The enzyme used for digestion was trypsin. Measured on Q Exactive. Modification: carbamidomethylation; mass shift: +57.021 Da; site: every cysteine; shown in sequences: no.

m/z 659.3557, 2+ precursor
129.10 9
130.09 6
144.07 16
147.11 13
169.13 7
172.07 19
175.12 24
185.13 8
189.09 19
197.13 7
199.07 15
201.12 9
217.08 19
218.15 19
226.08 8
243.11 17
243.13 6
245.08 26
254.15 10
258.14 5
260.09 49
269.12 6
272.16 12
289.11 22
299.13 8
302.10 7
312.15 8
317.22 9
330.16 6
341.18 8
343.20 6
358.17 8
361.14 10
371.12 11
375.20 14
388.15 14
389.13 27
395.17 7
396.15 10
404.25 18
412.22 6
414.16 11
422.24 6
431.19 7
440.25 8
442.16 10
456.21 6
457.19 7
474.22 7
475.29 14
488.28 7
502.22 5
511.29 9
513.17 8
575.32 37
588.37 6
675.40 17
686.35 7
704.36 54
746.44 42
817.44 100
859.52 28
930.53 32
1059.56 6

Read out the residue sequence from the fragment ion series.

With a charge of 2+, the precursor at m/z 659.3557 amounts to 1316.697 Da as a neutral molecule.

y ions: C-terminus first, starting mass water plus a proton (19.018):
y1 147.11: +128.09 = K
y2 218.15: +71.04 = A
y3 317.22: +99.07 = V
y4 404.25: +87.03 = S
y5 475.29: +71.04 = A
y6 588.37: +113.08 = L/I
y7 675.40: +87.03 = S
y8 746.44: +71.04 = A
y9 859.52: +113.08 = L/I
From the last y ion to the intact peptide (MH+): 458.18 = a gap that this step does not resolve

b ions read from the N-terminal end; the starting point is a proton (1.007):
b2 217.08: +216.07 = a gap consistent with D + T, or E + S
b4 388.15: +171.07 = a gap consistent with G + N

Across the two ladders, b 388.15 to the complement of y 859.52: 71.04 = A

So far the sequence reads [216.07][171.07]ALASLASVAK, with masses in place of the unread parts. Read L as L or I.

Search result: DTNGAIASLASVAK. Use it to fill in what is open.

216.07: DT, 216.075 by calculation
171.07: NG, 171.064 by calculation
The whole peptide comes to 1316.694 Da, against 1316.697 measured.

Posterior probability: 0.99
Explained peaks: 129.10 (y1-H2O), 130.09 (y1-NH3), 147.11 (y1), 189.09 (a2), 199.07 (b2-H2O), 201.12 (y2-NH3), 217.08 (b2), 218.15 (y2), 243.11 (int. NGA), 254.15 (int. IAS-H2O), 258.14 (int. ASV), 272.16 (int. IAS), 317.22 (y3), 343.20 (int. AIAS), 371.12 (b4-NH3), 388.15 (b4), 404.25 (y4), 442.16 (b5-NH3), 475.29 (y5), 588.37 (y6), 675.40 (y7), 746.44 (y8), 859.52 (y9)
Further peaks fit a co-eluting peptide: SGDEIIESLAER (2+), giving 175.12 (y1), 260.09 (b3), 375.20 (y3), 389.13 (b4), 488.28 (y4), 502.22 (b5), 575.32 (y5), 704.36 (y6), 817.44 (y7), 930.53 (y8), 1059.56 (y9)